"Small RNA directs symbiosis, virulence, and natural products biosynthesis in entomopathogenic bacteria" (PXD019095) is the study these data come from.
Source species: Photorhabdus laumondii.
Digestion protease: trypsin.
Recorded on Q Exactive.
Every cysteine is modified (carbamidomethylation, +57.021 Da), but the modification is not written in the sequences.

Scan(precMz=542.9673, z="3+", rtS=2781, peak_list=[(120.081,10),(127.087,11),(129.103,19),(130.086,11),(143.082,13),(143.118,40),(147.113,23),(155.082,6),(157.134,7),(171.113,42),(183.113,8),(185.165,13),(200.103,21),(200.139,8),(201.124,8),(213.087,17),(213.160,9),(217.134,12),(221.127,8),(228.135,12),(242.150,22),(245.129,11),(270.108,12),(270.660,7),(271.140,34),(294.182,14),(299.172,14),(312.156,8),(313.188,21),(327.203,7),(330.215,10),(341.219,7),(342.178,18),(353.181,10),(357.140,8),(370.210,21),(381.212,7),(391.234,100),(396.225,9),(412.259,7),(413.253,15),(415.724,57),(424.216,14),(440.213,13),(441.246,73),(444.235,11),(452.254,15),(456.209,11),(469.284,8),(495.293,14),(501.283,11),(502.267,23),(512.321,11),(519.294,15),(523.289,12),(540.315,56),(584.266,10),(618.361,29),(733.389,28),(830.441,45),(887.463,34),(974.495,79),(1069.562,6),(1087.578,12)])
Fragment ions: 120.081: imm(F), 127.087: internal-GP-CO, 129.103: y1-H2O, 130.086: y1-NH3, 143.082: internal-AA, 143.118: a2, 147.113: y1, 155.082: internal-GP, 171.113: b2, 183.113: internal-LS-H2O, 185.165: internal-VL-CO, 200.103: internal-AQ, 200.139: internal-QV-CO, 201.124: internal-LS, 213.087: internal-PD, 213.160: internal-VL, 217.134: internal-PF-CO, 228.135: internal-QV, 242.150: b3, 245.129: internal-PF, 270.108: internal-GPD, 271.140: internal-AAQ, 294.182: y2, 299.172: internal-AQV, 312.156: internal-PDV, 313.188: b4, 341.219: internal-QVL, 342.178: internal-AAAQ, 357.140: internal-SGPD, 370.210: internal-AAQV, 391.234: y3, 412.259: internal-AQVL, 413.253: a5, 415.724: y7++, 424.216: b5-NH3, 440.213: internal-PDVQ, 441.246: b5, 444.235: y8++, 501.283: y4-H2O, 502.267: y4-NH3, 512.321: a6, 519.294: y4, 523.289: b6-NH3, 540.315: b6, 618.361: y5, 733.389: y6, 830.441: y7, 887.463: y8, 974.495: y9, 1069.562: y10-H2O, 1087.578: y10
Call: VAAAQVLSGPDVQPFK - secure, 99%
Mods: none | Theoretical neutral mass: 1625.8777 Da | Error: +1.5 ppm | Matched intensity: 90% | Cleavages seen: 14 of 15 | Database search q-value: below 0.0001 | Protein match: 6-phosphogluconate dehydrogenase, decarboxylating (gndA, A0A6L9JIG6) | Protein's organism: Photorhabdus laumondii | Observed mass: 1625.880 Da